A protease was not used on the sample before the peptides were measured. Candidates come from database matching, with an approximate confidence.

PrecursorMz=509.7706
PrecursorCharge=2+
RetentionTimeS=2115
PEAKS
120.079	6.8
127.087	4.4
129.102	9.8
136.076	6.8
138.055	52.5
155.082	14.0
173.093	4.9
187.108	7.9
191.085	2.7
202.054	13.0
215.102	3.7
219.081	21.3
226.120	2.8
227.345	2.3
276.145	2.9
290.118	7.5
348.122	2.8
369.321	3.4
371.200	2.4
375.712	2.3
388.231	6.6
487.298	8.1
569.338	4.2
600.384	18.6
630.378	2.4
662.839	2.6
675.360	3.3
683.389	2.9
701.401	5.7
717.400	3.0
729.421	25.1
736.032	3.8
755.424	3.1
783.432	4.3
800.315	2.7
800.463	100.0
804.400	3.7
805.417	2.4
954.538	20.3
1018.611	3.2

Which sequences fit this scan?
1. AM(ox)AELVRNV, confident, 99%

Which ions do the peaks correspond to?
y7 at 800.463, y6 at 729.421, b2 at 219.081, y5 at 600.384, b2-CH4SO at 155.082, y4 at 487.298, b3 at 290.118, y3 at 388.231, y7-NH3 at 783.432, y2-NH3 at 215.102, b3-CH4SO at 226.120, internal-M(ox)AE at 348.122, a2 at 191.085, y3-NH3 at 371.200

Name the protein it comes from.
Splicing regulator ARVCF (ARVCF, O00192), residues 750 to 758.

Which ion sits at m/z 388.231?
m/z 388.231 is y3: the last 3 residues (RNV), charge 1+.

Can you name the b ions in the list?
b2 and b3.